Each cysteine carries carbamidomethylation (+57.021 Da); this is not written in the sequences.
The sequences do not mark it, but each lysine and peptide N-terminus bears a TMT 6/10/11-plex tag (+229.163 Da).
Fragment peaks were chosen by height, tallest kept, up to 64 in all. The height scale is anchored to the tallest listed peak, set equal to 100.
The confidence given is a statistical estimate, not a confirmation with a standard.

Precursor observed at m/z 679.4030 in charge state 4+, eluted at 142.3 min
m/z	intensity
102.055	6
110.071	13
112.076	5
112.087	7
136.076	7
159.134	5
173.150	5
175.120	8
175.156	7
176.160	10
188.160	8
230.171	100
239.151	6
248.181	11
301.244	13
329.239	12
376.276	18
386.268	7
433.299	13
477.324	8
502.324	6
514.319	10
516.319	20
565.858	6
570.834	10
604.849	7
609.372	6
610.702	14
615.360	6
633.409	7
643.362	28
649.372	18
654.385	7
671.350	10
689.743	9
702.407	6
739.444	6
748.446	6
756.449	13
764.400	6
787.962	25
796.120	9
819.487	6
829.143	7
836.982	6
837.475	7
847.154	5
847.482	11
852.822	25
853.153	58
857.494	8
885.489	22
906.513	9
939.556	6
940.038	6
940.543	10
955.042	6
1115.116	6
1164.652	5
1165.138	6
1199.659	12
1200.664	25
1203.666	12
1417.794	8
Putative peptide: VGQEIEVRPGIVSKDSEGK
P(correct): 0.90
PTMs: only the fixed ones; Mass error: +9.1 ppm; Species: Mus musculus
Labelled peaks:
102.055	6	imm. E
110.071	13	unknown
112.076	5	unknown
112.087	7	imm. R-NH3
136.076	7	unknown
159.134	5	unknown
173.150	5	unknown
175.120	8	unknown
175.156	7	unknown
176.160	10	unknown
188.160	8	unknown
230.171	100	cleaved tag
239.151	6	unknown
248.181	11	unknown
301.244	13	a1
329.239	12	b1
376.276	18	y1
386.268	7	unknown
433.299	13	y2
477.324	8	unknown
502.324	6	unknown
514.319	10	b3
516.319	20	unknown
565.858	6	unknown
570.834	10	b8^2
604.849	7	y7^2
609.372	6	unknown
610.702	14	y13^3
615.360	6	unknown
633.409	7	unknown
643.362	28	b4
649.372	18	y4
654.385	7	y8^2
671.350	10	unknown
689.743	9	unknown
702.407	6	y9-NH3^2
739.444	6	y10^2
748.446	6	unknown
756.449	13	b5
764.400	6	y5
787.962	25	y11^2
796.120	9	y18^3
819.487	6	unknown
829.143	7	unknown
836.982	6	unknown
837.475	7	unknown
847.154	5	unknown
847.482	11	unknown
852.822	25	unknown
853.153	58	unknown
857.494	8	y12-NH3^2
885.489	22	b6
906.513	9	unknown
939.556	6	unknown
940.038	6	unknown
940.543	10	unknown
955.042	6	unknown
1115.116	6	unknown
1164.652	5	unknown
1165.138	6	unknown
1199.659	12	unknown
1200.664	25	unknown
1203.666	12	unknown
1417.794	8	unknown

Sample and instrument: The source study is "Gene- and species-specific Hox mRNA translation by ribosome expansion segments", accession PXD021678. Sample organism: Mus musculus. Conditions of this sample: strain: C3H/10T1/2; material: cell lysate; extract: 4xS1m aptamer RNA pulldown, RNase A eluate. Proteins were proteolysed with trypsin. Spectra from LTQ Orbitrap Elite, fragmentation method HCD.